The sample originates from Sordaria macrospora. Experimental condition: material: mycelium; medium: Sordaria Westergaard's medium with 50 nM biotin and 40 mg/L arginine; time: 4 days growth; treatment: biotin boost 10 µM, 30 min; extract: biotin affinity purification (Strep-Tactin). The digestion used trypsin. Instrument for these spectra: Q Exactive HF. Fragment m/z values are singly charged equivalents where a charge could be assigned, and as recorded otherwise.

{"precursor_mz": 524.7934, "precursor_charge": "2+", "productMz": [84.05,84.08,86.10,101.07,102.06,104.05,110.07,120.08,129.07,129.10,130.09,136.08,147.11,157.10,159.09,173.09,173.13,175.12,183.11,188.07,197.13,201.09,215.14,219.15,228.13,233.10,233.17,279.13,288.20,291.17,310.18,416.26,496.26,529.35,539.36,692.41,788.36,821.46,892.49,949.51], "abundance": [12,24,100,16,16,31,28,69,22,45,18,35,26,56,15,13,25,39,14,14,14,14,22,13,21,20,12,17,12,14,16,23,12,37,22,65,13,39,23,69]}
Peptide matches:
  VGAEYLQLR - confident
Modifications: none
Molecular formula: C47H77N13O14
Precursor error: +0.9 ppm
Explained intensity: 60%
Backbone bonds with an ion: 8 of 8
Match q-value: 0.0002
From protein: Myosin-1 (SMACR_05008, A0A8S8ZZM2)
Precursor neutral mass: 1047.572 Da
Fragment ions: {"imm(E-H2O)": 84.05, "imm(L/I)": 86.10, "imm(Q)": 101.07, "imm(E)": 102.06, "int(GA)": 129.07, "a(2)+": 129.10, "imm(Y)": 136.08, "b(2)+": 157.10, "int(AE-CO)": 173.09, "y(1)+": 175.12, "int(AE)": 201.09, "b(3)+": 228.13, "y(2)+": 288.20, "y(3)+": 416.26, "y(4)+": 529.35, "y(5)+": 692.41, "y(6)+": 821.46, "y(7)+": 892.49, "y(8)+": 949.51}